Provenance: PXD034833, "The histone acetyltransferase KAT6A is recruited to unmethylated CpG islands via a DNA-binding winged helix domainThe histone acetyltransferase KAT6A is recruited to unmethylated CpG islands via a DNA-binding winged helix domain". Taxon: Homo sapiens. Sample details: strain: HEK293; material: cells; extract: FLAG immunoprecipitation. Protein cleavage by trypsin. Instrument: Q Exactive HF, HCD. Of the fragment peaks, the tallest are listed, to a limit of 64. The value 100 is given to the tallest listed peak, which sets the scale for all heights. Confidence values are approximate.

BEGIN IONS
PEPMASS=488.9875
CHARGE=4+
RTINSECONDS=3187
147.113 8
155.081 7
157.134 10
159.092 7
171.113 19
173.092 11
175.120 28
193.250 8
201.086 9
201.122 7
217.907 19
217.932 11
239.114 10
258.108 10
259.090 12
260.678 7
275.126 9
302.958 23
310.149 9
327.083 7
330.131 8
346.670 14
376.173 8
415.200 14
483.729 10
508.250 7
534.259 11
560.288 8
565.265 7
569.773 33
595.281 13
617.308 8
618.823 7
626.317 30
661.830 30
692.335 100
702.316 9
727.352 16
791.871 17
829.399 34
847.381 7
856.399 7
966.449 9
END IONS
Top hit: LGAEEMALATHHPSAFDR
Reliability: 99%
Next best: none in contention
PTMs: none; Elemental formula: C84H129N25O27S; Mass error: -0.1 ppm; Intensity explained: 80%; Backbone bonds with an ion: 14 of 17; Organism: Homo sapiens
Peak identities: internal AT-H2O 155.081, b2 171.113, internal AT 173.092, y1 175.120, internal AE 201.086, internal TH 239.114, internal GAE 258.108, internal EE 259.090, internal HH 275.126, internal ATH 310.149, internal AEE 330.131, y6++ 346.670, internal THH 376.173, y7++ 415.200, y8++ 483.729, y4 508.250, y9++ 534.259, y10++ 569.773, y5 595.281, y11-H2O++ 617.308, y11++ 626.317, y12++ 661.830, y6 692.335, b7 702.316, y13++ 727.352, y14++ 791.871, y7 829.399, y15-H2O++ 847.381, y15++ 856.399, y8 966.449